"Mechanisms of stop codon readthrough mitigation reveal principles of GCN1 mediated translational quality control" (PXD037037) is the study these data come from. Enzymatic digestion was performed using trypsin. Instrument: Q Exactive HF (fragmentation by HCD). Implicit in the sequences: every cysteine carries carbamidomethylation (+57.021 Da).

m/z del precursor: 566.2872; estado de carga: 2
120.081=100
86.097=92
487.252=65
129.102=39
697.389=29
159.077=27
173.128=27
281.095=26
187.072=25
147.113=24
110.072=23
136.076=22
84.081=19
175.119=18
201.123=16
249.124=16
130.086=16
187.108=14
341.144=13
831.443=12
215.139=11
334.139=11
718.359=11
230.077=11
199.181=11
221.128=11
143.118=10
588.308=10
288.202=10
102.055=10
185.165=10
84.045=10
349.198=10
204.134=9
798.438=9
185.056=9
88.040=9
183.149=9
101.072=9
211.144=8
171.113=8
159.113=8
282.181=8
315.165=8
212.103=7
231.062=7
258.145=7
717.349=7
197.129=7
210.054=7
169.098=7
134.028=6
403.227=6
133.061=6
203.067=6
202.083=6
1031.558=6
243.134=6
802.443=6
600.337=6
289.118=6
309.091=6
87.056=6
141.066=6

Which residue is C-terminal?
Lysine, written K.

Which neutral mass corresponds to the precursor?
The expression (m/z − 1.00728) × 2 evaluates to 1130.560 Da.

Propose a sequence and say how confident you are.
DAFTPLPNEK
Certainty: 99%

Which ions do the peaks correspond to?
[(120.081, "imm. F"), (86.097, "imm. L/I"), (487.252, "y4"), (129.102, "y1-H2O"), (697.389, "y6"), (159.077, "a2"), (187.072, "b2"), (147.113, "y1"), (84.081, "imm. K-NH3"), (249.124, "int. FT"), (130.086, "y1-NH3"), (341.144, "int. PNE"), (334.139, "b3"), (221.128, "int. FT-CO"), (102.055, "imm. E"), (84.045, "imm. E-H2O"), (349.198, "y6^2"), (798.438, "y7"), (88.040, "a1"), (183.149, "int. PL-CO"), (211.144, "int. PL"), (212.103, "int. PN"), (258.145, "y2-H2O"), (600.337, "y5"), (87.056, "imm. N")]

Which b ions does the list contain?
b2 and b3.

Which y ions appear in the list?
y1, y4, y5, y6 and y7.

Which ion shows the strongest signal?
The peak at m/z 120.081 belongs to imm. F, i.e. the immonium ion of phenylalanine.

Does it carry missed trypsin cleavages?
No site was missed.